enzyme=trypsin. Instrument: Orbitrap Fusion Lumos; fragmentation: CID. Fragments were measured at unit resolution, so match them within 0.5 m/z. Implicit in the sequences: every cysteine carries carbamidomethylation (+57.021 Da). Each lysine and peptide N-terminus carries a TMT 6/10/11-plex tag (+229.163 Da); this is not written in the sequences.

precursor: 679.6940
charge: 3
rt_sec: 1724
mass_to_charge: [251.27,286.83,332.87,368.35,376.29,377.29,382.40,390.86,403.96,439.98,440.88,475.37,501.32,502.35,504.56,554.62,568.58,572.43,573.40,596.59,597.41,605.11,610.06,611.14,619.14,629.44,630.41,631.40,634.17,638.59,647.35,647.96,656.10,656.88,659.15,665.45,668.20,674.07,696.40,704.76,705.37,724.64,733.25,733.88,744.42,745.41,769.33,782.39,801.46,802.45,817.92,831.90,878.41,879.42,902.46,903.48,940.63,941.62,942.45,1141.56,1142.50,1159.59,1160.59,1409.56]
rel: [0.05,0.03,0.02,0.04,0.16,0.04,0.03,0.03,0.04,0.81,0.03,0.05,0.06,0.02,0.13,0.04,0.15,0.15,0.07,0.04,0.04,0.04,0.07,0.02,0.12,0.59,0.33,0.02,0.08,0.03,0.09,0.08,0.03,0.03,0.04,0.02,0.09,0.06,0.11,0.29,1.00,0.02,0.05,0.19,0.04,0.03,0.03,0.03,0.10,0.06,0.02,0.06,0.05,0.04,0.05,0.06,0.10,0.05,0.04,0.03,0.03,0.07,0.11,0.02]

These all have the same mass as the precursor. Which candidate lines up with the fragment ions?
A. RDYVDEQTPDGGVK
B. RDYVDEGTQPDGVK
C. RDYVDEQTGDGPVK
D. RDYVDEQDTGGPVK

Choice C, RDYVDEQTGDGPVK. The b and y ion matches total 18 for A, 14 for B, 23 for C and 19 for D.

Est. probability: 0.99
Identified fragments:
251.27 → b2++
286.83 → y3++
332.87 → b3++
376.29 → y1
377.29 → y1 iso1
382.40 → b4++
439.98 → b5++
475.37 → y2
501.32 → b2
502.35 → b2 iso1
504.56 → b6++
568.58 → b7++
572.43 → y3
619.14 → b8++
629.44 → y4
647.35 → b9++ or b3-NH3
704.76 → b10++
744.42 → y5
801.46 → y6
802.45 → y6 iso1
878.41 → b5
902.46 → y7
1159.59 → y9